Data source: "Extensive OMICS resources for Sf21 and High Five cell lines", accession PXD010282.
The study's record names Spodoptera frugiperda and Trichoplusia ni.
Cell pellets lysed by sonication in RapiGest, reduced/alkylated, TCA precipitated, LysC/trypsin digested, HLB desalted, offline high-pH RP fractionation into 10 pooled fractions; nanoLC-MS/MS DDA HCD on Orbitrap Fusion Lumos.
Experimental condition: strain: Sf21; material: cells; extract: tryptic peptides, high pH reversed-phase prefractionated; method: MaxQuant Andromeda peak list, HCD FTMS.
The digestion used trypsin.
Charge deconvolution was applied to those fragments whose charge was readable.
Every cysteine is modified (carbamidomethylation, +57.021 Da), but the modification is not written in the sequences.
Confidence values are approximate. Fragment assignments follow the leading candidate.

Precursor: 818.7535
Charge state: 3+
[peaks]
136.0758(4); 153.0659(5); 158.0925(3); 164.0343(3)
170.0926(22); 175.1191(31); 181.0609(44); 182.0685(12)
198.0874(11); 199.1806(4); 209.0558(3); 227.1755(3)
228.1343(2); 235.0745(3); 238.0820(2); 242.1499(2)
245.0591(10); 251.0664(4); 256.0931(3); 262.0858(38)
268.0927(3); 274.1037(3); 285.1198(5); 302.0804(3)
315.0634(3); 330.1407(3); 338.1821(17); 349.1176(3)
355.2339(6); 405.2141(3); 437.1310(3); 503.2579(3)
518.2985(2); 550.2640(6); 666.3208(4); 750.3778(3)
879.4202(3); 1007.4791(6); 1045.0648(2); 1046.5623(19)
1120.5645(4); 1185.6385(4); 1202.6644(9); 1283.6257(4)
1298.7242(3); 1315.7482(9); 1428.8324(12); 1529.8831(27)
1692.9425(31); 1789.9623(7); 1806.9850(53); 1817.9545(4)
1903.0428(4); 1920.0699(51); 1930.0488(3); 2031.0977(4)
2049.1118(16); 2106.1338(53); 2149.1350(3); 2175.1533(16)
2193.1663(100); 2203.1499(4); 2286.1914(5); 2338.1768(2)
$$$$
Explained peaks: 136.0758 [Y immonium] | 158.0925 [y1-NH3] | 175.1191 [y1] | 198.0874 [b2-CH4SO] | 199.1806 [internal II-CO] | 227.1755 [internal II] | 228.1343 [internal LN] | 235.0745 [internal M[Oxidation]S] | 245.0591 [b2-NH3] | 256.0931 [internal SGE-H2O] | 262.0858 [b2] | 274.1037 [internal SGE] | 285.1198 [b3-CH4SO] | 330.1407 [y3-NH3] | 349.1176 [b3] | 503.2579 [y5] | 666.3208 [y6] | 1045.0648 [y19-NH3 2+] | 1046.5623 [y10] | 1185.6385 [y11-NH3] | 1202.6644 [y11] | 1298.7242 [y12-NH3] | 1315.7482 [y12] | 1428.8324 [y13] | 1529.8831 [y14] | 1692.9425 [y15] | 1789.9623 [y16-NH3] | 1806.9850 [y16] | 1903.0428 [y17-NH3] | 1920.0699 [y17] | 2031.0977 [y18-H2O] | 2049.1118 [y18] | 2106.1338 [y19] | 2175.1533 [y20-H2O] | 2193.1663 [y20]
Sequence: NM[Oxidation]SGELNYTIIRPAIVYGVGDR - 99%
Formula: C107H172N30O34S; Theoretical neutral mass: 2453.2373 Da; Mass error: +0.6 ppm; Matched intensity: 75%; Bond coverage: 14 of 21